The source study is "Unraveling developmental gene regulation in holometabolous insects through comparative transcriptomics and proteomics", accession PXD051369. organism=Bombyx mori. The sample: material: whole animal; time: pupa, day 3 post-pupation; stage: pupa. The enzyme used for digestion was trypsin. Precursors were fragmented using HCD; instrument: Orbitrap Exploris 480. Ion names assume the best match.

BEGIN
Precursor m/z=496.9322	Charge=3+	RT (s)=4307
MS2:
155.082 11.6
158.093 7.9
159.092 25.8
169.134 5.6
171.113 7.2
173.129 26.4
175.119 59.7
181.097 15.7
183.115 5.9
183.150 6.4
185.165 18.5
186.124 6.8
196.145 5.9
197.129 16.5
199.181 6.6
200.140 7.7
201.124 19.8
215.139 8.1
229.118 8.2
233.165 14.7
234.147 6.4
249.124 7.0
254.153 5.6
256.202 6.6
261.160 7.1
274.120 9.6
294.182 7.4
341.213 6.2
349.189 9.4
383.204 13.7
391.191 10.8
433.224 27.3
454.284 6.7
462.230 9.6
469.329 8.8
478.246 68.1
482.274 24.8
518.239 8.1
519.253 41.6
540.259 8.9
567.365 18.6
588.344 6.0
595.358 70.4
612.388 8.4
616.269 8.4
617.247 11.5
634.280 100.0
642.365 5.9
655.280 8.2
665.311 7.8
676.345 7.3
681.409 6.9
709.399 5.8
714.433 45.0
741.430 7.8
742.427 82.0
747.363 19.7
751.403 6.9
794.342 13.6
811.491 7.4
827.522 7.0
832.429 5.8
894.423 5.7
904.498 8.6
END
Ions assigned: {"y_1 +R": 175.119, "y_3 +TD": 391.191, "y_4 +A": 462.230, "y_5 +G": 519.253, "y_6 +N(deam)": 634.280, "y_7 +I": 747.363, "y_8 +F": 894.423, "b_3 +RPE": 383.204, "b_4 +V": 482.274, "b_5 +L": 595.358, "b_6 +F": 742.427, "y_1-NH3": 158.093, "y_6-H2O": 616.269, "y_6-NH3": 617.247, "a_5": 567.365, "a_6": 714.433, "int(EV-CO)": 201.124, "int(EV)": 229.118, "int(LF-CO)": 233.165, "int(LF)": 261.160}
Putative peptide: RPEVLFIN(deam)GATDR
Reliability: high
Modified residues: deamidation on N8 | Molecular formula: C65H105N19O21 | Calculated monoisotopic mass: 1487.7732 Da | Precursor error: +1.0 ppm | Cleavages seen: 9 of 12 | Observed mass: 1487.775 Da | Order not fixed by the main ion series: R1-E3, T11-D12